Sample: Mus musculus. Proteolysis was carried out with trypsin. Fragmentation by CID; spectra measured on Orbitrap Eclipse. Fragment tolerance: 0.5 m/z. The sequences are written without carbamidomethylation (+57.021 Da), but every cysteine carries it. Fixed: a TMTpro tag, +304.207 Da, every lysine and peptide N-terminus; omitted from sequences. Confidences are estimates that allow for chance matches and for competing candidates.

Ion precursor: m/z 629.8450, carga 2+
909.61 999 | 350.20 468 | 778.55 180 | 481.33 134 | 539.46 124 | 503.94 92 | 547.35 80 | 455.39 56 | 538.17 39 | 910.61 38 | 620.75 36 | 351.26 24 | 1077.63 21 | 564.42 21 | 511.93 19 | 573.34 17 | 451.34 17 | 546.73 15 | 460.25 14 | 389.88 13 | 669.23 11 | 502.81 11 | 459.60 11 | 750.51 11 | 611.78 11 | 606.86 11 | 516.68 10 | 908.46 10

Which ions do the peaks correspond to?
| m/z | ion |
|---|---|
| 350.20 | y_3 |
| 481.33 | y_4 |
| 778.55 | b_5 |
| 909.61 | b_6 |
| 1077.63 | b_8 |
| 620.75 | precursor-18(2+) |
| 351.26 | y_3 isotope |
| 910.61 | b_6 isotope |

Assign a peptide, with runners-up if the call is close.
GFLGVMPAY
Match confidence: firm

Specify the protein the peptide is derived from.
Ketimine reductase mu-crystallin (Crym, O54983), residues 57 to 65.

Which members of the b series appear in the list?
b5, b6 and b8.

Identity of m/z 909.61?
Peak at m/z 909.61, assigned b_6: the first 6 residues (GFLGVM), charge 1+.

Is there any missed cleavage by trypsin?
No site was missed.